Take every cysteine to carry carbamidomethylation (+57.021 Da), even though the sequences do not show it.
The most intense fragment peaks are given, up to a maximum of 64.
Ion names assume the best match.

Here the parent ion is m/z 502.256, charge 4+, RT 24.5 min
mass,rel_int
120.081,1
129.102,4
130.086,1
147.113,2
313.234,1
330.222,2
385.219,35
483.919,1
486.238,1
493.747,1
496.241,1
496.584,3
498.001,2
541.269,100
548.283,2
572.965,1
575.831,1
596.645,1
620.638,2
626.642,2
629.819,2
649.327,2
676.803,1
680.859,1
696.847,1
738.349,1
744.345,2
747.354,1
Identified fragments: 541.269 y13^3; 385.219 b3; 129.102 y1-18; 620.638 b15^3; 548.283 b13^3; 147.113 y1; 498.001 parent-17^4; 676.803 y11^2; 130.086 y1-17; 575.831 b9-17^2
Rank 1: RIDLRPRPYVCSECGK
P(correct): 0.90
Mods: only the fixed ones
Cleavages seen: 4 of 15

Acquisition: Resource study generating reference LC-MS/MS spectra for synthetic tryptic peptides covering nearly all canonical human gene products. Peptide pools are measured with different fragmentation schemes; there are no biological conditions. Recorded for this sample: run type: standard. The technique used to fragment the peptides was HCD. Source: synthetic peptides.